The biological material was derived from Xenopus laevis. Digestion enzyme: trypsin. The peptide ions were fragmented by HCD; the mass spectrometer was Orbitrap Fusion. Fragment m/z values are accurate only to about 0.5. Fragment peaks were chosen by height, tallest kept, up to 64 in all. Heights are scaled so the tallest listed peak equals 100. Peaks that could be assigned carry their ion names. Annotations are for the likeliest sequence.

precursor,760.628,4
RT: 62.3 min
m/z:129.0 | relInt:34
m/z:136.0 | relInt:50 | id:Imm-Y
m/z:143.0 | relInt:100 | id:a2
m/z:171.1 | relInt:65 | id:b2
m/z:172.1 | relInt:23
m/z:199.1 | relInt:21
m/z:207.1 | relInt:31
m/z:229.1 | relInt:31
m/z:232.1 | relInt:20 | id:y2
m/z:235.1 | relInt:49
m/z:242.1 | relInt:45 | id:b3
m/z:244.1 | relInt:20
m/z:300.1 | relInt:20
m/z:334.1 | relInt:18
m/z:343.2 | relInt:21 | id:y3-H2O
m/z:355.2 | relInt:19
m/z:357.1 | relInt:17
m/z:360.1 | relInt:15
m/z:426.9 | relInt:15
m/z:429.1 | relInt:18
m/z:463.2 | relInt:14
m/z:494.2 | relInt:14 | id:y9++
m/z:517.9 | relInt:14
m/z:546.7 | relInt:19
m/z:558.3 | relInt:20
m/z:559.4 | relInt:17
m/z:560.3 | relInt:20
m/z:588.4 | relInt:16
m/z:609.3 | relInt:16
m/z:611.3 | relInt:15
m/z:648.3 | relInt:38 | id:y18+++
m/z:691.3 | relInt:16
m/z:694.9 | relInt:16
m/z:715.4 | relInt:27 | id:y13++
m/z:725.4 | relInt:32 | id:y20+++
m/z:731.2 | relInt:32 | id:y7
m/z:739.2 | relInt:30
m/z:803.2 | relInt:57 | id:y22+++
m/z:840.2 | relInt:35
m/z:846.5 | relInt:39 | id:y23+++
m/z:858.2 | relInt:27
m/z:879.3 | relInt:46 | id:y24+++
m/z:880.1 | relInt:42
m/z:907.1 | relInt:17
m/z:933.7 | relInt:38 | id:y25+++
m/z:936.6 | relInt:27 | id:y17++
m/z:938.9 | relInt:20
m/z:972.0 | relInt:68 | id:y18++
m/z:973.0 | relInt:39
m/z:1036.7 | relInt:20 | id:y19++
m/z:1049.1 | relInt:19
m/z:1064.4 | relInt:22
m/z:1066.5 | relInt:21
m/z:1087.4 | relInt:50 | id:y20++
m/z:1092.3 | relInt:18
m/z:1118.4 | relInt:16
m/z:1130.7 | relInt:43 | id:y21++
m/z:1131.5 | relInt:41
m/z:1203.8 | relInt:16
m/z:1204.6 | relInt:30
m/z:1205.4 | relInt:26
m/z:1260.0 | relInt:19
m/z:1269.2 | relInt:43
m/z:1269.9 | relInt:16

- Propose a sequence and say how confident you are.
  #1 GIAYVEFSTEAEANKALEEKQGAEIEGR - 99%

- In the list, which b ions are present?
  b2 and b3.

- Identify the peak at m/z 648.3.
  The peak at m/z 648.3 is the ion y18+++, which here means the last 18 residues (AEANKALEEKQGAEIEGR), charge 3+.

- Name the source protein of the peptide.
  Nucleolin (ncl.S, Q06459), residues 414 to 441; it is shared, with other genes numbering 2.